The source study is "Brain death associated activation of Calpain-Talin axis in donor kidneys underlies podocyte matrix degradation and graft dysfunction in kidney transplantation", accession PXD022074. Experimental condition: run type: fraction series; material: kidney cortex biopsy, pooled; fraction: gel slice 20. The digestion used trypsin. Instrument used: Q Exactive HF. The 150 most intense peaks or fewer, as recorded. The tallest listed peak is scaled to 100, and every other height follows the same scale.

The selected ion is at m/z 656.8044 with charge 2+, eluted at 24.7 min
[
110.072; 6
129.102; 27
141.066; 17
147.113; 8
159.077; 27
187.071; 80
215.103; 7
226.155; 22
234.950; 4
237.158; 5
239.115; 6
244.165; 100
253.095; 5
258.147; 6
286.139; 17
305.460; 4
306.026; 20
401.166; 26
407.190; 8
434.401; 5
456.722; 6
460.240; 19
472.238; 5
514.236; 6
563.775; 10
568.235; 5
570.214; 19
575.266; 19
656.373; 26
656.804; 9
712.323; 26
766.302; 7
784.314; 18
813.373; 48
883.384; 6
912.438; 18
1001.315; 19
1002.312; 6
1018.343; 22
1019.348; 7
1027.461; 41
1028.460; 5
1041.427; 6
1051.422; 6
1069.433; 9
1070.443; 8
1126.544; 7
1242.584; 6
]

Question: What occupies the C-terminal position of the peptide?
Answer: Lysine (K).

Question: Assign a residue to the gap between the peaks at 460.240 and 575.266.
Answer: The gap is 115.026, which matches aspartate (D), residue mass 115.027.

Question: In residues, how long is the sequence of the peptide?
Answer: Length: 12 residues.

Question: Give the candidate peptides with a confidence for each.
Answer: GEVDVTHDSEPK
Conf.: 99%

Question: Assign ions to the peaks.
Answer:
y(1) 147.113
y(2) 244.165
y(4) 460.240
y(5) 575.266
y(6) 712.323
y(7) 813.373
y(7)^2+ 407.190
y(8) 912.438
y(8)^2+ 456.722
y(9) 1027.461
y(9)^2+ 514.236
y(10) 1126.544
y(10)^2+ 563.775
b(2) 187.071
b(3) 286.139
b(4) 401.166
b(10) 1069.433
y(1)-H2O 129.102
y(2)-H2O 226.155
b(10)-H2O 1051.422
a(2) 159.077
a(3) 258.147
prec^2+ 656.804
internal VD 215.103
internal TH 239.115
internal HD 253.095
immonium H 110.072
y(9) isotope 1028.460
b(10) isotope 1070.443

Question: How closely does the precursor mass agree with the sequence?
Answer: The deviation from the calculated m/z of 656.8044 is 0.0 ppm.